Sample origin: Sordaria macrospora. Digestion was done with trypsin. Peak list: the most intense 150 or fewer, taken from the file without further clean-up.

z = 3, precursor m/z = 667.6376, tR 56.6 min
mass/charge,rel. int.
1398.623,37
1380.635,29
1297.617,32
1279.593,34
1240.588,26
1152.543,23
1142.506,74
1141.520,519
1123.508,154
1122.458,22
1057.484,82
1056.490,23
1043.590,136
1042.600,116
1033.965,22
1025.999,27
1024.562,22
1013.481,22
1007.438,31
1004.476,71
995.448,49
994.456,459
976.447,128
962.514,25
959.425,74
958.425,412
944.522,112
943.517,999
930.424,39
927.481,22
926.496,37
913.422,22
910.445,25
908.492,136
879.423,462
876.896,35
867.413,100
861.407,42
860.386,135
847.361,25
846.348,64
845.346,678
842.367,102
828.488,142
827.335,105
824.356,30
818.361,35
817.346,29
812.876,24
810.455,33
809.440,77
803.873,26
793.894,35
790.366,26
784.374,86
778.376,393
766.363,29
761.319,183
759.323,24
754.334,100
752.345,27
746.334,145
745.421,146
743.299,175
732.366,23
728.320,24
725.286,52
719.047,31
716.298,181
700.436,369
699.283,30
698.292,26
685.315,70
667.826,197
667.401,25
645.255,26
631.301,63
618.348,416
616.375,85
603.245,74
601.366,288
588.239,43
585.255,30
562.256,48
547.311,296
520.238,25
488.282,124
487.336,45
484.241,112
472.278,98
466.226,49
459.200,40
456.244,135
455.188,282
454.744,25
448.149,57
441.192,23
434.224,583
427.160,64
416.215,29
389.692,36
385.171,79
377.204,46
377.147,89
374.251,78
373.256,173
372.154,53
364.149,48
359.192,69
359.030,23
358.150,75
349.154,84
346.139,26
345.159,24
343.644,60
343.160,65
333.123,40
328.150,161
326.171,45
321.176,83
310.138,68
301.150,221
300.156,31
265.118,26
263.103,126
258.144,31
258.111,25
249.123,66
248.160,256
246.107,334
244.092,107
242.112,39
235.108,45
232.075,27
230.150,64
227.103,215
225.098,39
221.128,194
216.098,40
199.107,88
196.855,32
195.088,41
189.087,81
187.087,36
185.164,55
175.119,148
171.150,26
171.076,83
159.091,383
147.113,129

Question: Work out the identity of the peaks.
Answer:
147.113 y1 +K
248.160 y2 +T
377.204 y3 +E
434.224 y4 +G
547.311 y5 +I
618.348 y6 +A
778.376 y7 +C[Carbamidomethyl]
389.692 y7^2
879.423 y8 +T
994.456 y9 +D
1141.520 y10 +F
1240.588 y11 +V
1297.617 y12 +G
812.876 y15^2 +PET
189.087 b2 +TS
246.107 b3 +G
377.147 b4 +M
603.245 b6 +PE
761.319 b8 +TG
860.386 b9 +V
1007.438 b10 +F
230.150 y2-18
359.192 y3-18
416.215 y4-18
861.407 y8-18
976.447 y9-18
1123.508 y10-18
562.256 y10-18^2
1279.593 y12-18
1380.635 y13-18
803.873 y15-18^2
171.076 b2-18
743.299 b8-18
842.367 b9-18
349.154 a4
258.144 int. TGV
300.156 int. IGE
310.138 int. PET-18
328.150 int. PET
333.123 int. TC[Carbamidomethyl]A
345.159 int. C[Carbamidomethyl]AI
346.139 int. FDT-18
364.149 int. FDT
385.171 int. PETG
448.149 int. DTC[Carbamidomethyl]A
484.241 int. PETGV

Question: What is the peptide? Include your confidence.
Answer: TSGMPETGVFDTC[Carbamidomethyl]AIGETK
Match probability: 0.99

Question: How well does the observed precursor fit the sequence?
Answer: The m/z calculates to 667.6362, so the error is +2.1 ppm.

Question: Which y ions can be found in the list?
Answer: y1, y2, y3, y4, y5, y6, y7, y8, y9, y10, y11, y12 and y15.

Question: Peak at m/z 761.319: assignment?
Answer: At m/z 761.319: b8, corresponding to the first 8 residues (TSGMPETG), charge 1+.

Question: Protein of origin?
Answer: Metallo-beta-lactamase domain-containing protein (SMACR_12092, A0A8S9A3D8), residues 458 to 476.